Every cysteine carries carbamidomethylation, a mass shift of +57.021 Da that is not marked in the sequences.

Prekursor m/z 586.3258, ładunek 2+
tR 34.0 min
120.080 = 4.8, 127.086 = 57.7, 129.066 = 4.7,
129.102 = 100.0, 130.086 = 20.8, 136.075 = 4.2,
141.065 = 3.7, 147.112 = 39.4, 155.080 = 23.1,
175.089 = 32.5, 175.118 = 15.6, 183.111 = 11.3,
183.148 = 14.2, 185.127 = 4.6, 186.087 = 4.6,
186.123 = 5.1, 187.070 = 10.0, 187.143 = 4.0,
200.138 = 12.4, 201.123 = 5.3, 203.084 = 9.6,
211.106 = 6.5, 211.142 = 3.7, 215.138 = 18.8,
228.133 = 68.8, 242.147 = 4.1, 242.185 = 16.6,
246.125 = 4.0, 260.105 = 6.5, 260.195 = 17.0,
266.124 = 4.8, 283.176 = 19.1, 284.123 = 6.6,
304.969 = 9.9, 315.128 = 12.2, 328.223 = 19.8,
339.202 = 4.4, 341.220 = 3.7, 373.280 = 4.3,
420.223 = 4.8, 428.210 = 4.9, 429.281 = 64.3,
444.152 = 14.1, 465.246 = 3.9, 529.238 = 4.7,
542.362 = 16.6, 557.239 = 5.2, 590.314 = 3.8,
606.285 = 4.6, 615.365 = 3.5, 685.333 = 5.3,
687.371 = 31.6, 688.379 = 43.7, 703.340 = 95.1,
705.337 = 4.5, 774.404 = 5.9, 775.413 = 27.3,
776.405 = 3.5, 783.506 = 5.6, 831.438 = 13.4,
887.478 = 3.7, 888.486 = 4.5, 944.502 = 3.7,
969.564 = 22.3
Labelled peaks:
129.102,y1-H2O
429.281,y4
147.112,y1
175.089,a2
969.564,y9
130.086,y1-NH3
283.176,int(PGK)
542.362,y5
315.128,int(GEQ)
203.084,b2
260.105,b3
783.506,y7
428.210,int(GEQL)
Peptide candidates:
1. AMGEQLLPGKK: 99%
Molecular formula: C51H90N14O15S
Monoisotopic mass: 1170.6431 Da
Error: -5.1 ppm
Intensity explained: 35%
Cleavages seen: 6 of 10
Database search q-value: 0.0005
Source protein: Pumilio homolog 1 (Pum1, Q80U78)
Residues: 141-151
Organism: Mus musculus
Order not fixed by the main ion series: A1-M2, Q5-L6, P8-K10

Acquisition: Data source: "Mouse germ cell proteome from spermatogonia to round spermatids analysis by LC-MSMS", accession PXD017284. Sample organism: Mus musculus. Sample conditions: material: male germ cells; fraction: fraction 4. Digested with trypsin. Mass spectrometer: Q Exactive HF. Fragmentation method: HCD.